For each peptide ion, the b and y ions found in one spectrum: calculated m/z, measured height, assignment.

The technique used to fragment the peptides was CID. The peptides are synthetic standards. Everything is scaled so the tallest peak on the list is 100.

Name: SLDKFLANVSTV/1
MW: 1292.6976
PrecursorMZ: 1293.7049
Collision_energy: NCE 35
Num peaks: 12
444.2453 4 b4
591.3137 9 b5
703.3985 3 y7
704.3978 29 b6
775.4349 41 b7
850.4669 5 y8
889.4778 13 b8
978.5618 20 y9
988.5462 100 b9
1075.5782 34 b10
1093.5887 11 y10
1176.6259 43 b11

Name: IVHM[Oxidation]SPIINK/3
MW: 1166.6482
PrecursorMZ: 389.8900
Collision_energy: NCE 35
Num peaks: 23
147.1128 13 y1
175.6130 8 b3++
187.6235 5 y3++
213.1598 13 b2
244.1656 5 y4++
249.1307 5 b4++
261.1557 21 y2
292.6467 46 b5++
336.2080 5 y6++
341.1731 33 b6++
350.2187 10 b3
374.2398 100 y3
397.7151 8 b7++
409.7257 8 y7++
454.2571 15 b8++
478.2551 54 y8++
487.3239 41 y4
497.2541 8 b4
511.2786 10 b9++
527.7893 72 y9++
584.3766 44 y5
681.3389 10 b6
794.4229 3 b7

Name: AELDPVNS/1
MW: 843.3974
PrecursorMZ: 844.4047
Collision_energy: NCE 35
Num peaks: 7
416.2140 100 y4
429.1980 6 b4
526.2507 5 b5
531.2409 23 y5
625.3192 72 b6
644.3250 21 y6
739.3621 83 b7

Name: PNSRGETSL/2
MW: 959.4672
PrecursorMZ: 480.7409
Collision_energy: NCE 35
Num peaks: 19
212.1030 28 b2
219.1339 49 y2
299.1350 6 b3
320.1816 14 y3
321.1537 36 b6++
331.6770 1 y6++
371.6776 65 b7++
375.1931 10 y7++
415.1936 100 b8++
432.2145 4 y8++
449.2242 22 y4
455.2361 21 b4
512.2576 3 b5
641.3002 85 b6
662.3468 10 y6
742.3478 53 b7
749.3788 75 y7
829.3799 44 b8
863.4218 46 y8

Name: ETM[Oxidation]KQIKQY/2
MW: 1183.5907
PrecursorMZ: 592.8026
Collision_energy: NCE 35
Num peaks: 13
310.1397 19 y2
378.1329 3 b3
438.2347 34 y3
477.7575 9 y7++
502.2657 38 b8++
528.2813 16 y8++
551.3188 100 y4
634.2865 3 b5
679.3774 6 y5
747.3705 19 b6
807.4723 9 y6
875.4655 28 b7
954.5077 3 y7

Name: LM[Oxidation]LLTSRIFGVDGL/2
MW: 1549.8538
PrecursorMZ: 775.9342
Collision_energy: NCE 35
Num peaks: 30
261.1267 10 b2
304.1503 43 y3
374.2108 19 b3
403.2187 10 y4
416.2415 10 b7++
460.2402 71 y5
487.2949 19 b4
532.7904 10 y10++
546.3177 10 b9++
574.8284 33 b10++
588.3425 10 b5
589.3324 10 y11++
607.3086 43 y6
624.3627 62 b11++
675.3746 19 b6
681.8762 29 b12++
710.3868 24 b13++
719.3922 24 y13++
720.3926 19 y7
831.4757 14 b7
876.4938 14 y8
944.5598 67 b8
963.5258 24 y9
1064.5735 33 y10
1091.6282 95 b9
1148.6497 19 b10
1177.6576 33 y11
1247.7180 100 b11
1290.7416 19 y12
1437.7770 5 y13

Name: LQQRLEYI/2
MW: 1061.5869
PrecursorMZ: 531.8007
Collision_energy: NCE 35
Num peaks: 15
242.1499 15 b2
295.1652 43 y2
320.2005 1 b5++
370.2085 3 b3
384.7218 5 b6++
424.2078 4 y3
466.2534 100 b7++
475.2587 9 y7++
526.3096 4 b4
639.3937 12 b5
693.3930 5 y5
768.4363 64 b6
821.4516 35 y6
931.4996 18 b7
949.5101 2 y7

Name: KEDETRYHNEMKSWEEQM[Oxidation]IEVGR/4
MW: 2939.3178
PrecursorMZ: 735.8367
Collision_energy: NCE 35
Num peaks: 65
232.1404 3 y2
258.1448 1 b2
331.2088 9 y3
360.6891 2 y6++
373.1718 4 b3
380.1852 1 b6++
391.8476 2 b9+++
424.7184 2 y7++
460.2514 21 y4
478.5420 2 b11+++
489.2397 2 y8++
502.2144 4 b4
503.2452 5 y12+++
521.2403 34 b12+++
530.2463 6 b8++
546.9254 4 y13+++
550.2510 2 b13+++
553.7610 3 y9++
573.3355 23 y5
587.2678 10 b9++
589.9395 2 y14+++
603.2620 6 b5
612.2774 5 b14+++
646.8006 9 y10++
651.7891 8 b10++
655.2916 7 b15+++
673.6401 8 y16+++
690.3167 8 y11++
698.3058 9 b16+++
717.3093 44 b11++
720.3709 100 y6
727.9946 3 y17+++
740.9920 2 b17+++
754.3641 5 y12++
759.3632 3 b6
780.0283 7 y18+++
781.3568 10 b12++
790.0038 16 b18+++
813.7109 25 y19+++
819.8843 4 y13++
824.8729 5 b13++
827.6985 9 b19+++
848.4294 11 y7
856.7250 13 y20+++
870.7127 9 b20+++
884.4056 5 y14++
895.0674 23 y21+++
903.7355 5 b21+++
917.9125 11 b14++
922.4265 5 b7
938.0815 53 y22+++
941.4271 6 y15++
977.4720 8 y8
982.4338 15 b15++
1009.9566 3 y16++
1046.9551 12 b16++
1059.4854 3 b8
1091.4883 2 y17++
1106.5146 4 y9
1110.9844 4 b17++
1169.5388 2 y18++
1184.5021 3 b18++
1292.5940 2 y10
1305.5654 1 b20++
1379.6260 2 y11